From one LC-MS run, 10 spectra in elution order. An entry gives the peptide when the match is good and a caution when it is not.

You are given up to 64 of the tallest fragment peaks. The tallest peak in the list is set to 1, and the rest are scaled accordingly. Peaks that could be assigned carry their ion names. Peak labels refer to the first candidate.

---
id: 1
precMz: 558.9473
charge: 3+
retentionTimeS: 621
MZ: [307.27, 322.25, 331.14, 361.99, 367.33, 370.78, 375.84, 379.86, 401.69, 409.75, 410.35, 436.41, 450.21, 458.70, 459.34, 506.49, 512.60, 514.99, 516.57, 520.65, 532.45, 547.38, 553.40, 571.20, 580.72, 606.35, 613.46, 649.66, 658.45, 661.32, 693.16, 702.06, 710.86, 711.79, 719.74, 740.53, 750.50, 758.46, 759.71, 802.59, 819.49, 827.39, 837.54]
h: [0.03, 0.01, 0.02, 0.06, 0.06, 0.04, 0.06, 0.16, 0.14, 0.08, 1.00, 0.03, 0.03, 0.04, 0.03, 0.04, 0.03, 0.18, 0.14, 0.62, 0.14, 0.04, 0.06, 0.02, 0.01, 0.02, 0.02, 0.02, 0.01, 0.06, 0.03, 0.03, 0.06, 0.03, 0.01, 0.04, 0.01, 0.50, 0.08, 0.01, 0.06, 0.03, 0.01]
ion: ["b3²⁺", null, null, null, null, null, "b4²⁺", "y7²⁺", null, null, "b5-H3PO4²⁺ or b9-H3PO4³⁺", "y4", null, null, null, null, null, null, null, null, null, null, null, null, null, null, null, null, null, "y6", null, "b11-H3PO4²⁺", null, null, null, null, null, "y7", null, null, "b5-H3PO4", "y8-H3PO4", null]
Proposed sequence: [+229.1629]-RLNHS[+79.9663]PPQSSSR - confident, 99%
Protein's organism: Homo sapiens
Order not fixed by the main ion series: R1-N3, P7-Q8, S9-R12

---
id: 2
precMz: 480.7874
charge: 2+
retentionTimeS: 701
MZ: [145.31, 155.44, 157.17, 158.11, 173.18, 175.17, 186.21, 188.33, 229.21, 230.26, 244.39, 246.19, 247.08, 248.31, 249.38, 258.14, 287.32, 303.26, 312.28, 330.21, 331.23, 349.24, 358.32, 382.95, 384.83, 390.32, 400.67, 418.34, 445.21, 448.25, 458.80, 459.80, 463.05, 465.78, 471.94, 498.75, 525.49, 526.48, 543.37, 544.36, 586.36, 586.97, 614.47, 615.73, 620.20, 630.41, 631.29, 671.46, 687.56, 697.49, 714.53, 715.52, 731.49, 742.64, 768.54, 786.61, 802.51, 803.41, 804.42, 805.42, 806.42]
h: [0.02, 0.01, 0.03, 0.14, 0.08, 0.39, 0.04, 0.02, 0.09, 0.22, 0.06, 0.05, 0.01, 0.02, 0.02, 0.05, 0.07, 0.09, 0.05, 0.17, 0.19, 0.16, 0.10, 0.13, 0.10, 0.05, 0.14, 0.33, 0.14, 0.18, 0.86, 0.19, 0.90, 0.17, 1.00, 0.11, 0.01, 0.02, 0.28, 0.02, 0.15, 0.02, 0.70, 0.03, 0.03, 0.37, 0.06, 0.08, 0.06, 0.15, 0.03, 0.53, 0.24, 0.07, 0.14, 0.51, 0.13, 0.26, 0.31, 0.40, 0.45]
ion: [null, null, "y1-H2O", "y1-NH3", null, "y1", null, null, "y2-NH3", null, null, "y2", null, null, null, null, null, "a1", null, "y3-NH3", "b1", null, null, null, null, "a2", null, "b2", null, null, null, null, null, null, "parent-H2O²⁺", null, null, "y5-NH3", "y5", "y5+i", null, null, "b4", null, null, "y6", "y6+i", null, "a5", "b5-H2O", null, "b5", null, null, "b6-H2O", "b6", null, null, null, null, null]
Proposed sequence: [+229.1629]-TSPVTAR - confident, 98%
Protein's organism: Homo sapiens
Order not fixed by the main ion series: P3-V4

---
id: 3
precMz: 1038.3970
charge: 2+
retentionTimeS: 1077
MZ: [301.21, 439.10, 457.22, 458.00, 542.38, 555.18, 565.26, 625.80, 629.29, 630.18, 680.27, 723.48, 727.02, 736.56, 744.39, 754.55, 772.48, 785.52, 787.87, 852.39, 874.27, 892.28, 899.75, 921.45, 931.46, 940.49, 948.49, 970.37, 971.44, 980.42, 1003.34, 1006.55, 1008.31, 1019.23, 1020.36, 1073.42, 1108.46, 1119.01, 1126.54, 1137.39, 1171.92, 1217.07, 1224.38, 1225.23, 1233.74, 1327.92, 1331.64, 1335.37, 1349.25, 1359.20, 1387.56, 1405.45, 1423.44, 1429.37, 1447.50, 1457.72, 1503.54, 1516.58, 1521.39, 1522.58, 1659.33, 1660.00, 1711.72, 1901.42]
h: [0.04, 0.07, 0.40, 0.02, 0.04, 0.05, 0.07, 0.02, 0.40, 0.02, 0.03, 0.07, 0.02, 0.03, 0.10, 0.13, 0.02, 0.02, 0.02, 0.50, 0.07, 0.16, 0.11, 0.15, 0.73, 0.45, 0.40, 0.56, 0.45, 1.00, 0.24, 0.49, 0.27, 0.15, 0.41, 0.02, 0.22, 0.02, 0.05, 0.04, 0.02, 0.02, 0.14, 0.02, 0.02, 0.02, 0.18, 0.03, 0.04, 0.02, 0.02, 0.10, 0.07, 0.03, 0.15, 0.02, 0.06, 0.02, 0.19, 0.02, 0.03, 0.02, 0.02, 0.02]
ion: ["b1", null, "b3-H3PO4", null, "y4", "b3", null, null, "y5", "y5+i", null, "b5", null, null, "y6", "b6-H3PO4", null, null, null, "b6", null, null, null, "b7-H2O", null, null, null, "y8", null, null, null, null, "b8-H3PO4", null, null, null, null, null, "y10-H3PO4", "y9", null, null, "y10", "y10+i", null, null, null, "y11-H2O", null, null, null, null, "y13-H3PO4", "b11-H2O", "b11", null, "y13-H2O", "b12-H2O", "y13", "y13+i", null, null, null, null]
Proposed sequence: [+229.1629]-ASS[+79.9663]PAESS[+79.9663]PEDSGYM[+15.9949]R - likely, 75%; [+229.1629]-ASS[+79.9663]PAES[+79.9663]SPEDSGYM[+15.9949]R - unlikely, 10%; [+229.1629]-AS[+79.9663]SPAESS[+79.9663]PEDSGYM[+15.9949]R - unlikely, 5%
Protein's organism: Homo sapiens

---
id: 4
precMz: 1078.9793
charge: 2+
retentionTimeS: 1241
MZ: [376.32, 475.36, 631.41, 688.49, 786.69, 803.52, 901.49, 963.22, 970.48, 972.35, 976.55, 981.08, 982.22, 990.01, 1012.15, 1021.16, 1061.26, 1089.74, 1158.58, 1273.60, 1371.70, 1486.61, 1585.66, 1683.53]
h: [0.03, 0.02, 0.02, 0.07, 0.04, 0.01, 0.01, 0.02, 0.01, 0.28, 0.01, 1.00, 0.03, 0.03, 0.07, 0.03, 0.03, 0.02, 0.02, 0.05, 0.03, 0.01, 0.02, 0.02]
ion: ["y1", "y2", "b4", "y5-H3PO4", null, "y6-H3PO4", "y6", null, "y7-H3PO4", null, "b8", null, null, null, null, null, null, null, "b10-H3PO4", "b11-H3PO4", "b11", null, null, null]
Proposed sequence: [+229.1629]-TGNESGSNLS[+79.9663]DSGS[+79.9663]VK[+229.1629] - possible, 50%; [+229.1629]-TGNESGSNLS[+79.9663]DS[+79.9663]GSVK[+229.1629] - possible, 40%; something else - unlikely, 10%
Protein's organism: Homo sapiens

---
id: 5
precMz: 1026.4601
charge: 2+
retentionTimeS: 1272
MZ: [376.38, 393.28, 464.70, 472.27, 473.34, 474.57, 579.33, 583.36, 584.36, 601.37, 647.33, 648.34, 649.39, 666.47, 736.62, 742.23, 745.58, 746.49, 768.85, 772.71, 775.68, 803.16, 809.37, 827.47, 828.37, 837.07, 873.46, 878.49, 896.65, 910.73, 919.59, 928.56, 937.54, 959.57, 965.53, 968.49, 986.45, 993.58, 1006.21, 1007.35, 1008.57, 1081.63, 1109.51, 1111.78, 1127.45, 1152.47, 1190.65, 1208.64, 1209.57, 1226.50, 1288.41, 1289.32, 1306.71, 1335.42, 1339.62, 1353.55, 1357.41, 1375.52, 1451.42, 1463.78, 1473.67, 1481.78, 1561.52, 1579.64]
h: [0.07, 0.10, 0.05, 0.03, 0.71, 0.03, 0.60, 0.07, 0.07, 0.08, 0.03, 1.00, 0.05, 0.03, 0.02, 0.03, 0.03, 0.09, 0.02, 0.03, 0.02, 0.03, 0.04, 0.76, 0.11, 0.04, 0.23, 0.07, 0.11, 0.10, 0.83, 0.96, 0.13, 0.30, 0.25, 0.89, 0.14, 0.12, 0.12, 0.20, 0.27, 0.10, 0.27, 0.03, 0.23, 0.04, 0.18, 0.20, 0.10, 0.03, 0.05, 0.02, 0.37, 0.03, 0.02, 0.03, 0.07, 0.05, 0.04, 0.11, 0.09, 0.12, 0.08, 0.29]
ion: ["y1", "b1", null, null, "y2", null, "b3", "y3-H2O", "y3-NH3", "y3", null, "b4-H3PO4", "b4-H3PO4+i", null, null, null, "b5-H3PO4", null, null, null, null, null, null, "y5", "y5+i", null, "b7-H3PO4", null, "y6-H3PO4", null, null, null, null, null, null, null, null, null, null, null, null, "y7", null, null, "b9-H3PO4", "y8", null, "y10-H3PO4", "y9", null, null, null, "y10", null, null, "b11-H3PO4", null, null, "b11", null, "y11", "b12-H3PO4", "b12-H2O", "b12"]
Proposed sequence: [+229.1629]-YADS[+79.9663]PGASS[+79.9663]PEQPK[+229.1629] - probable, 95%; [+229.1629]-YADS[+79.9663]PGAS[+79.9663]SPEQPK[+229.1629] - unlikely, 5%
Protein's organism: Homo sapiens
Order not fixed by the main ion series: A2-D3, S8-S9, P10-E11

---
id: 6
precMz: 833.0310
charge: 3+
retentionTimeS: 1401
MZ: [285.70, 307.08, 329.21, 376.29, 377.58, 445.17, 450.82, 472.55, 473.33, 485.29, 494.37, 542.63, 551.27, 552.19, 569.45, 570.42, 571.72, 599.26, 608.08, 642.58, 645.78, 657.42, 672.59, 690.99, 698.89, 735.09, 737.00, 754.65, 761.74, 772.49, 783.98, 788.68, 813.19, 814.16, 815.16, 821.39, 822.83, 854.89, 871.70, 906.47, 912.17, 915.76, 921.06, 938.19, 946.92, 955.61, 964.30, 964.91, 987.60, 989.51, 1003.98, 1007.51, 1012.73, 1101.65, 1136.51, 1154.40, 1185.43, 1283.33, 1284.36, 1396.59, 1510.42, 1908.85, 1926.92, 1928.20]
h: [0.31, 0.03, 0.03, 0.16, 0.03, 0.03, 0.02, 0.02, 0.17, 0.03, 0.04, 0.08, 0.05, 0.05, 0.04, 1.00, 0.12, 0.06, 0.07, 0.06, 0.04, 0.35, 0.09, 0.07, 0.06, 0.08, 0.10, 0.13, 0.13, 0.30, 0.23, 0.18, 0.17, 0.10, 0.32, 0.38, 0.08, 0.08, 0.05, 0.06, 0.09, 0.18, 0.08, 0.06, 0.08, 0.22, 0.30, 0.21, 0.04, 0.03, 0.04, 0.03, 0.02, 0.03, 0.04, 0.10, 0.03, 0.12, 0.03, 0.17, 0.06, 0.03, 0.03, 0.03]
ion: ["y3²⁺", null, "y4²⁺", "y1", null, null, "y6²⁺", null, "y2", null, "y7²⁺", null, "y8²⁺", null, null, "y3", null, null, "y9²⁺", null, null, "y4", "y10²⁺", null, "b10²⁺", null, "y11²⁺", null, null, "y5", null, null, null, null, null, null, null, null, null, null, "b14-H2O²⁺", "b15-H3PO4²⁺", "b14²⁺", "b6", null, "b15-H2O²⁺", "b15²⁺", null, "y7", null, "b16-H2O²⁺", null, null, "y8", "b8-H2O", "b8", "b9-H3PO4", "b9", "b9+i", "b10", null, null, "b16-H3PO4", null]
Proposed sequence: [+229.1629]-SAS[+79.9663]S[+79.9663]DTSEELNSQDSPPK[+229.1629] - possible, 55%; [+229.1629]-S[+79.9663]ASS[+79.9663]DTSEELNSQDSPPK[+229.1629] - unlikely, 15%; [+229.1629]-S[+79.9663]AS[+79.9663]SDTSEELNSQDSPPK[+229.1629] - unlikely, 10%; [+229.1629]-SASS[+79.9663]DT[+79.9663]SEELNSQDSPPK[+229.1629] - unlikely, 5%; something else - unlikely, 15%
Protein's organism: Homo sapiens

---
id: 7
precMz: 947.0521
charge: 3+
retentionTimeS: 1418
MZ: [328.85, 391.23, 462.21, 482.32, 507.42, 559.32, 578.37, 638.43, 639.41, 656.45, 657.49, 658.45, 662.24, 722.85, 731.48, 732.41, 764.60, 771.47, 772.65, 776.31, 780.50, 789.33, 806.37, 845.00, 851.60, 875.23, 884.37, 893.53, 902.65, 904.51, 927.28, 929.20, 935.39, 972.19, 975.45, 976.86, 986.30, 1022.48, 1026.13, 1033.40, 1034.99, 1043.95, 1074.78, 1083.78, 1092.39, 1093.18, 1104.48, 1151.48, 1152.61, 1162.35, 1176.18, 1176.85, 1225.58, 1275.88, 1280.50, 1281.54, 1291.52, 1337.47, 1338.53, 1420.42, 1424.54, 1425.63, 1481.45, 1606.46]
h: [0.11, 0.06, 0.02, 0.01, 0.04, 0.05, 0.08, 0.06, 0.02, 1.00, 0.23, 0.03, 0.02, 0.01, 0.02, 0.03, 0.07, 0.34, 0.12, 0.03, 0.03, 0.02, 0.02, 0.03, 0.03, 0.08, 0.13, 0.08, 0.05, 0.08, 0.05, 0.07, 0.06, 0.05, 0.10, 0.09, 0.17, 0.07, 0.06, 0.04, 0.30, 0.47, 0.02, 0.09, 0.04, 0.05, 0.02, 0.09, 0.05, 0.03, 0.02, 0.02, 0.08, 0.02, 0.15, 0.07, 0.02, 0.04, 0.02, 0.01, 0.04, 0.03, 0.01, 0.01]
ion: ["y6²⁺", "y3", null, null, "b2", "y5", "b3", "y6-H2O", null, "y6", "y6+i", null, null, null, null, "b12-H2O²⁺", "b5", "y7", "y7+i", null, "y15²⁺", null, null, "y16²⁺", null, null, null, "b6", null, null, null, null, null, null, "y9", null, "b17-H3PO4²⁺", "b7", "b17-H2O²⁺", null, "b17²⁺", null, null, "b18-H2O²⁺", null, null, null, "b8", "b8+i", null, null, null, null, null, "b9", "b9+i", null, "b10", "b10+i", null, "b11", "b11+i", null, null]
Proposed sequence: [+229.1629]-NYAGEEEEEGSGS[+79.9663]SEGFDPPATDR - possible, 50%; [+229.1629]-NYAGEEEEEGSGSS[+79.9663]EGFDPPATDR - unlikely, 35%; [+229.1629]-NYAGEEEEEGS[+79.9663]GSSEGFDPPATDR - unlikely, 10%
Protein's organism: Homo sapiens

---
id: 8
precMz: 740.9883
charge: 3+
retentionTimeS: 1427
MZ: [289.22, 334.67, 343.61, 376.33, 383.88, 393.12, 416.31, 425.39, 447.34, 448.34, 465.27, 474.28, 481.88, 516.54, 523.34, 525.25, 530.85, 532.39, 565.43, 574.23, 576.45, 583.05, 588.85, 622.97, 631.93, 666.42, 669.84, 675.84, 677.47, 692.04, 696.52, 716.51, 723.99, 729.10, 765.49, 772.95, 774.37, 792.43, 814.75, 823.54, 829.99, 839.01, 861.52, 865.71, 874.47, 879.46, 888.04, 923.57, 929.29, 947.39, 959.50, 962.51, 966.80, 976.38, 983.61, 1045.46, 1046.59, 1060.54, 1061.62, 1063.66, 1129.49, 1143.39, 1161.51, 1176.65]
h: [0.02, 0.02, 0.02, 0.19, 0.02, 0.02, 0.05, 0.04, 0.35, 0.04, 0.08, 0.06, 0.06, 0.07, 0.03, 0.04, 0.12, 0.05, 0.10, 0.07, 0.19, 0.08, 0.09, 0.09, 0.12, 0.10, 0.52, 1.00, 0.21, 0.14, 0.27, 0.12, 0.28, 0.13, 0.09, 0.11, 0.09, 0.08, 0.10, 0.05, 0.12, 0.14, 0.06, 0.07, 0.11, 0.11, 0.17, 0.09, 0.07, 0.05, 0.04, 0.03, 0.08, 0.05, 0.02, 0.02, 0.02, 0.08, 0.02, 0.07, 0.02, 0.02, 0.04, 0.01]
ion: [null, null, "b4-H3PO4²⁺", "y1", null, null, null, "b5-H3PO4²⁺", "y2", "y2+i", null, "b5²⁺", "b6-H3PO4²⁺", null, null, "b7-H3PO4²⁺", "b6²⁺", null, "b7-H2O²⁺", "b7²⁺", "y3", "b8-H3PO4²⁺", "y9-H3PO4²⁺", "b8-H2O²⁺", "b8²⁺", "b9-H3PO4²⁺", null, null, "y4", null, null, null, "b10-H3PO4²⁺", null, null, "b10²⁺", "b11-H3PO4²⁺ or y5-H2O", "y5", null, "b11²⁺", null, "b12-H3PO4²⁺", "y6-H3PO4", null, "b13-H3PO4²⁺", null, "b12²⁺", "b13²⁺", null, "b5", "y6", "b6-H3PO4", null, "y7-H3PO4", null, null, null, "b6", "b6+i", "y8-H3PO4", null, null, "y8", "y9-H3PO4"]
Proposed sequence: [+229.1629]-YS[+79.9663]HSYLSDS[+79.9663]DTEAK[+229.1629] - likely, 75%; [+229.1629]-YSHS[+79.9663]YLSDS[+79.9663]DTEAK[+229.1629] - unlikely, 20%
Protein's organism: Homo sapiens

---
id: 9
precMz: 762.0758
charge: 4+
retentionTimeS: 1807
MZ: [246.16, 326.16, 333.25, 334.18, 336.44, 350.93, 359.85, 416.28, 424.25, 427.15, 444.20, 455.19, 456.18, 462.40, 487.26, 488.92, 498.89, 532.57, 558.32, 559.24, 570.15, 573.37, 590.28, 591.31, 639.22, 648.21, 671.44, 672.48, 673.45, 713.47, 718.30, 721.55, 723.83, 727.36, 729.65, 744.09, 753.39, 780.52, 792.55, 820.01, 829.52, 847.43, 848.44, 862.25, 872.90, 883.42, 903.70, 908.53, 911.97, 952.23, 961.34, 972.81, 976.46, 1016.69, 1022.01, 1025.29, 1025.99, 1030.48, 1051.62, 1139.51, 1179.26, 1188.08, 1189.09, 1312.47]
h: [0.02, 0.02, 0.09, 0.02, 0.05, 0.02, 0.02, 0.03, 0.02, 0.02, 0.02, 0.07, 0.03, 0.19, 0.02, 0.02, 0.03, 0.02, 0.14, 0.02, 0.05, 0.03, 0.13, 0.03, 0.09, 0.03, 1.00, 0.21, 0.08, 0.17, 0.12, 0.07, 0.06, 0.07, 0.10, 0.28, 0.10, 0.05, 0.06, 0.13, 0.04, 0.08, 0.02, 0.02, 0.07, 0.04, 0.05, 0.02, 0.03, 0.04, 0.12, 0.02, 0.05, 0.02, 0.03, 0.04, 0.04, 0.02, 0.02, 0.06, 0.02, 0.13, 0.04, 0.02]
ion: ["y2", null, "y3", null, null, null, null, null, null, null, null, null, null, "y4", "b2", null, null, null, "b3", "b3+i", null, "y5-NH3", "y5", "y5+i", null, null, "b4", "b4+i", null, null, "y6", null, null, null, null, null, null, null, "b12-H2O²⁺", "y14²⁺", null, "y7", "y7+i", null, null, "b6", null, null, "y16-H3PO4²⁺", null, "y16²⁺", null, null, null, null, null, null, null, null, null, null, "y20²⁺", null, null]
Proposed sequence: [+229.1629]-QEAIPDLEDS[+79.9663]PPVS[+79.9663]DSEEQQESAR - possible, 45%; [+229.1629]-QEAIPDLEDS[+79.9663]PPVSDS[+79.9663]EEQQESAR - possible, 45%
Protein's organism: Homo sapiens

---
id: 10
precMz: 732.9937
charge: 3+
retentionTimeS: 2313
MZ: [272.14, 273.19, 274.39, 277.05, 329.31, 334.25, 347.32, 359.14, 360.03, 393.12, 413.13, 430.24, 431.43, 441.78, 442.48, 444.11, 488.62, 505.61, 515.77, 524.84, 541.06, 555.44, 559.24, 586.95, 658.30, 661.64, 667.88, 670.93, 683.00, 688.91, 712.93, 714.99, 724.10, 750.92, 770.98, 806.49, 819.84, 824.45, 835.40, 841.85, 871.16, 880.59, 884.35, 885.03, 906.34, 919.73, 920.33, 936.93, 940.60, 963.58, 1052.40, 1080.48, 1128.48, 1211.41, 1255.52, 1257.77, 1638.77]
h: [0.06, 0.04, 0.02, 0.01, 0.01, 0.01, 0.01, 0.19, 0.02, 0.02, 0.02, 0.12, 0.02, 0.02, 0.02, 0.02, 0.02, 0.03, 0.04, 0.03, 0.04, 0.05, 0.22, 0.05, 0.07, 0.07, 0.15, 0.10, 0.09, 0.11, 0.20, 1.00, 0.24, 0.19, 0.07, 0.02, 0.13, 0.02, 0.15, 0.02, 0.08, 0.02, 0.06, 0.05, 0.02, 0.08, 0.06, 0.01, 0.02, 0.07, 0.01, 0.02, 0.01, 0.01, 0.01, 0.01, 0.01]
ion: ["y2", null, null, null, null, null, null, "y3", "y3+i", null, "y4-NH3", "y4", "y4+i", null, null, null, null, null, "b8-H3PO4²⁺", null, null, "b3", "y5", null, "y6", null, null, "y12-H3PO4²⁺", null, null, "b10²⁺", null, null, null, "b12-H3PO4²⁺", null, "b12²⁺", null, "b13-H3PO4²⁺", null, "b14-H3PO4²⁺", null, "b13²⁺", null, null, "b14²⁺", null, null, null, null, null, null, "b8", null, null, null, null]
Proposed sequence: [+229.1629]-VLLGFS[+79.9663]SDES[+79.9663]DVEASPR - likely, 65%; [+229.1629]-VLLGFSS[+79.9663]DES[+79.9663]DVEASPR - unlikely, 35%
Protein's organism: Homo sapiens

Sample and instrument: Sample from Homo sapiens. Sample details: strain: ALL-5 primary acute lymphoblastic leukemia cells; material: cells (G1 phase, elutriated); health: acute lymphoblastic leukemia; medium: Iscove's Modified Dulbecco's Medium with supplements; extract: phosphopeptide enriched (TiO2 and Fe-NTA). Protease for the digest: trypsin. Acquired on Orbitrap Fusion Lumos. MS2 resolution: low (0.5 m/z tolerance).